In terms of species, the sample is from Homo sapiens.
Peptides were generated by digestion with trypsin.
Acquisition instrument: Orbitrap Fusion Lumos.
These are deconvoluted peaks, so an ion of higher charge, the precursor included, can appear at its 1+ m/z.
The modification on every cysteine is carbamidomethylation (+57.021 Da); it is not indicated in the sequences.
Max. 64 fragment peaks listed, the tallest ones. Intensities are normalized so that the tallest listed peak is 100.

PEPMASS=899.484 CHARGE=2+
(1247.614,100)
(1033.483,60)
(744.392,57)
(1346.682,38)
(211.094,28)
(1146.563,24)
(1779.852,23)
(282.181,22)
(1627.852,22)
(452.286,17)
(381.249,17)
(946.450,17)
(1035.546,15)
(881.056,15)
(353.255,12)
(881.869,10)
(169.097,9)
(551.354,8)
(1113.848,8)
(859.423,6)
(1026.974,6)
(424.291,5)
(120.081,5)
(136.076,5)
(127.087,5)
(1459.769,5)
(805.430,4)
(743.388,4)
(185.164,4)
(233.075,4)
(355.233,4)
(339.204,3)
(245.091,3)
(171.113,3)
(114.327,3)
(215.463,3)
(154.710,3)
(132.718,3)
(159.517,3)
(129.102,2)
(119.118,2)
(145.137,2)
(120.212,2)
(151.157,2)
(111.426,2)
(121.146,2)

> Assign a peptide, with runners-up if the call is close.
VAPALVTLSSDPEFSVR(+10.01)
Confidence in the match: confident, 99%

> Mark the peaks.
120.081 → immonium F
169.097 → int. AP
171.113 → b2
282.181 → int. PAL
339.204 → b4
381.249 → int. PALV
424.291 → a5
452.286 → b5
551.354 → b6
744.392 → y6
805.430 → y15-18^2+
859.423 → y7
946.450 → y8
1033.483 → y9
1146.563 → y10
1247.614 → y11
1346.682 → y12
1459.769 → y13
1627.852 → y15